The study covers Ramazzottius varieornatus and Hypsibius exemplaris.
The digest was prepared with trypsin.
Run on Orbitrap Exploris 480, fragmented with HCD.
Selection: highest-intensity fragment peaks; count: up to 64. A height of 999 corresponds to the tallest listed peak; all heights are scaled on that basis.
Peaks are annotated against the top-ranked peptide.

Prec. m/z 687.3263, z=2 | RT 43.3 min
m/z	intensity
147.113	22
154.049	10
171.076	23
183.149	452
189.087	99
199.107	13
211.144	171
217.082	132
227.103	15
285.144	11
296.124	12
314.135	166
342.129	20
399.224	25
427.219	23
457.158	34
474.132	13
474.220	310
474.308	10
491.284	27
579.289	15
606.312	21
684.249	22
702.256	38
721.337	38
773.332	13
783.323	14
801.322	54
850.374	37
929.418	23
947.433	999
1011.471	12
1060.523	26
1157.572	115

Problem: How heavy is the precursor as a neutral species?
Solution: 1372.638 Da, i.e. (m/z − 1.00728) × 2.

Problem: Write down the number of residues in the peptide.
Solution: It contains 13 residues.

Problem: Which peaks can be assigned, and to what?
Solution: y9 947.433, internal PI-CO 183.149, y9 2+ 474.220, internal PI 211.144, b3 314.135, b2 217.082, y11 1157.572, a2 189.087, y7 721.337, y8 850.374, internal PEDD 457.158, y5 491.284, y10 1060.523, a4 399.224, y9-H2O 929.418, b4 427.219, y1 147.113, y6 606.312, internal PED 342.129, internal EP 227.103, y11 2+ 579.289, internal EP-CO 199.107, b3-H2O 296.124

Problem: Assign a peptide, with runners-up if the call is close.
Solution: SEPIPEDDSSAVK
ID confidence: almost certain

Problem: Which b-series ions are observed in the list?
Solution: b2, b3 and b4.

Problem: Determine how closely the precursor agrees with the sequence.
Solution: Calc. m/z 687.3252, error +1.6 ppm.

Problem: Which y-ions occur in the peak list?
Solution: y1, y5, y6, y7, y8, y9, y10 and y11.